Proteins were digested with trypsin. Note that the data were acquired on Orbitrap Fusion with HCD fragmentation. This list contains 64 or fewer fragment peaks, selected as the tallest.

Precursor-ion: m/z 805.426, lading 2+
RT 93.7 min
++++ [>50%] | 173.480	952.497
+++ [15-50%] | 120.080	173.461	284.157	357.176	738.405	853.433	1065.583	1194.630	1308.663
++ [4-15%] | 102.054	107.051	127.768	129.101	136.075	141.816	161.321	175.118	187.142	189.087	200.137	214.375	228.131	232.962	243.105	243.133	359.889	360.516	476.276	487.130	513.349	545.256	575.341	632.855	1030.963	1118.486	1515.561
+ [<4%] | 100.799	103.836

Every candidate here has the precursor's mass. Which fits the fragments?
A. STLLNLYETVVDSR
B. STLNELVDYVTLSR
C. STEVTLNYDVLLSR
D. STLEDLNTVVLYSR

Answer: B
In terms of matched b and y ions, the counts are 3 for A, 11 for B, 2 for C and 3 for D.

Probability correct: 0.99
Matched peaks: 952.50 y8+; 853.43 y7+; 1065.58 y9+; 1308.66 y11+; 738.41 y6+; 284.16 b3-H2O+; 1194.63 y10+; 357.18 internal LNE; 575.34 y5+; 136.08 immonium Y; 476.28 y4+; 189.09 b2+; 545.26 b5+; 243.13 internal EL; 175.12 y1+; 228.13 internal LN; 200.14 internal LN-CO; 102.05 immonium E